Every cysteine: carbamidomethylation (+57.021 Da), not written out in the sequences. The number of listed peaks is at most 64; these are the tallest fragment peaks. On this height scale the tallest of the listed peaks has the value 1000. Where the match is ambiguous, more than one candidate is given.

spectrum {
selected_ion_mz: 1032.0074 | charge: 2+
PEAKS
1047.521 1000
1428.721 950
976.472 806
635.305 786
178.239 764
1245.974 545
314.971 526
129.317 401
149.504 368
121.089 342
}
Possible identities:
1) GFTDITPNAVAVAGNPEDFK - 0.60
Neutral mass: 2062.000 Da
Interpreted peaks:
y9	976.472
y10	1047.521
b6	635.305
b15	1428.721

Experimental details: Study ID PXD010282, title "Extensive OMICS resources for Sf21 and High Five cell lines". Organisms in this study: Spodoptera frugiperda and Trichoplusia ni. The sample: strain: High Five; material: cells; extract: tryptic peptides, high pH reversed-phase prefractionated; method: MaxQuant Andromeda peak list, HCD FTMS. Digestion was done with trypsin. Peaks come from MaxQuant's processed lists, in which most multiply charged fragments are given as 1+.